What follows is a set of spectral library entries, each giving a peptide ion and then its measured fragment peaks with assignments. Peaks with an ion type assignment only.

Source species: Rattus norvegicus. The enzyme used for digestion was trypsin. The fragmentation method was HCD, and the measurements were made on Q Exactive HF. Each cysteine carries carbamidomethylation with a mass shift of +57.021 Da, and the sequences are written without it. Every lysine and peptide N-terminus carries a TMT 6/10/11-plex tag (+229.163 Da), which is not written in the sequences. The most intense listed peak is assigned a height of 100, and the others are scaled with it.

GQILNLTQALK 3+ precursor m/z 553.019
376.276 (100.0) (y1)
489.361 (64.9) (y2)
755.465 (51.5) (b5)
528.336 (42.2) (b3)
560.399 (39.5) (y3)
230.171 (37.1) (cleaved tag)
641.420 (31.5) (b4)
789.513 (30.1) (y5)
688.458 (24.7) (y4)
415.252 (16.3) (b2)
868.552 (10.7) (b6)
101.072 (10.5) (Q immonium)
671.430 (8.3) (y4-17)
Match confidence: high, 99%

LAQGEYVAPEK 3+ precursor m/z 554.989
602.372 (100.0) (y3)
136.076 (91.9) (Y immonium)
728.416 (85.6) (b5)
230.170 (75.4) (cleaved tag)
891.480 (67.4) (b6)
376.276 (61.3) (y1)
301.689 (48.3) (y3(2+))
673.411 (31.9) (y4)
505.320 (29.7) (y2)
102.056 (18.3) (E immonium)
414.292 (16.7) (b2)
542.348 (14.3) (b3)
599.371 (12.3) (b4)
187.071 (11.2) (internal GE)
990.553 (11.1) (b7)
863.480 (9.9) (a6)
101.071 (8.7) (Q immonium)
343.254 (8.6) (b1)
337.208 (8.2) (y4(2+))
700.420 (7.1) (a5)
772.475 (6.6) (y5)
1061.586 (6.6) (b8)
Match confidence: high, 99%

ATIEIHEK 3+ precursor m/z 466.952
110.072 (100.0) (H immonium)
644.383 (86.5) (b4)
505.319 (72.2) (y2)
321.693 (47.2) (y3(2+))
376.276 (39.5) (y1)
757.468 (31.8) (b5)
230.170 (31.7) (cleaved tag)
642.377 (26.3) (y3)
515.341 (19.6) (b3)
402.254 (14.7) (b2)
102.055 (10.7) (E immonium)
616.389 (8.5) (a4)
378.233 (6.6) (y4(2+))
301.208 (5.6) (b1)
729.473 (5.5) (a5)
487.305 (5.3) (y2-18)
251.150 (4.6) (internal IH)
447.767 (4.3) (b6(2+))
267.109 (3.6) (internal HE)
460.947 (3.0) (parent-18(3+))
239.114 (2.3) (internal HE-28)
223.156 (2.1) (internal IH-28)
249.099 (1.9) (internal HE-18)
273.213 (1.9) (a1)
Match confidence: high, 99%

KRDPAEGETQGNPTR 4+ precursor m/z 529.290
544.285 (100.0) (y5)
671.384 (63.0) (b8(2+))
373.219 (62.9) (y3)
175.119 (44.9) (y1)
672.343 (28.6) (y6)
101.071 (27.7) (Q immonium)
655.312 (25.8) (y6-17)
230.169 (21.1) (cleaved tag)
447.924 (20.9) (b8(3+))
187.113 (18.9) (y3(2+))
606.856 (18.1) (b7(2+))
721.895 (17.2) (b9(2+))
430.286 (17.1) (b3(2+) 13C)
712.901 (16.9) (b9-18(2+))
429.780 (16.7) (b3(2+))
102.055 (12.7) (E immonium)
356.190 (12.6) (y3-17)
773.379 (12.2) (y7)
385.897 (12.0) (b6(3+))
287.192 (10.6) (b3(3+) 13C)
481.610 (10.5) (b9(3+))
276.167 (10.1) (y2)
286.855 (9.9) (b3(3+))
Match confidence: high, 99%